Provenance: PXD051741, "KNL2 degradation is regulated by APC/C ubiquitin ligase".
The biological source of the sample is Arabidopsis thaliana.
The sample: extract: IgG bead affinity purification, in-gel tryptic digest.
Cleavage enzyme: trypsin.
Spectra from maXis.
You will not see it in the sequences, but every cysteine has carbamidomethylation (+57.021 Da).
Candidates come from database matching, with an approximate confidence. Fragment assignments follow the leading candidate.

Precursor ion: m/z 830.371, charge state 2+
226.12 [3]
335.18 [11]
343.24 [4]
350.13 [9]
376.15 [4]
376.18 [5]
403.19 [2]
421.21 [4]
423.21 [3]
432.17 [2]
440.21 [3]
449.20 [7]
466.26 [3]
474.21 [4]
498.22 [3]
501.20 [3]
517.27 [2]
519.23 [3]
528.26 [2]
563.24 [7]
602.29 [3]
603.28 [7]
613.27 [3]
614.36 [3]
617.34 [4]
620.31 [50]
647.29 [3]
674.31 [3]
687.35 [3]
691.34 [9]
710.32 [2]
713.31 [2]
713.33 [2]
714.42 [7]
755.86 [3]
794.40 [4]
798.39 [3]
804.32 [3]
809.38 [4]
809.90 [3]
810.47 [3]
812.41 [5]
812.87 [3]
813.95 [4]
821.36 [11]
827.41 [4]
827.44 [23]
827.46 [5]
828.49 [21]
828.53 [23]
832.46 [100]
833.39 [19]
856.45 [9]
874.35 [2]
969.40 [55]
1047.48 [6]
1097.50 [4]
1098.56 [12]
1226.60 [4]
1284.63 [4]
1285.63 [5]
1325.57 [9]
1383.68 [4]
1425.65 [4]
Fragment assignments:
mz,ion
335.18,y(3)
613.27,y(5)
969.40,y(9)
1097.50,y(10)
1425.65,y(13)
713.31,y(13) 2+
350.13,b(3)
449.20,b(4)
563.24,b(5)
691.34,b(6)
423.21,b(8) 2+
1047.48,b(10)
1325.57,b(12)
647.29,y(12)-NH3 2+
674.31,b(6)-NH3
827.41,b(8)-H2O
421.21,a(4)
821.36,p-H2O 2+
First choice: SFDVNKPGSDYDGMK (99%)
Molecular formula: C71H106N18O26S; Share of listed intensity explained: 28%; Backbone bonds with an ion: 8 of 14; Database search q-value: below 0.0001; Precursor neutral mass: 1658.727 Da; Order not shown by the fragments: S1-F2, P7-G8, S9-D10, Y11-D12, G13-K15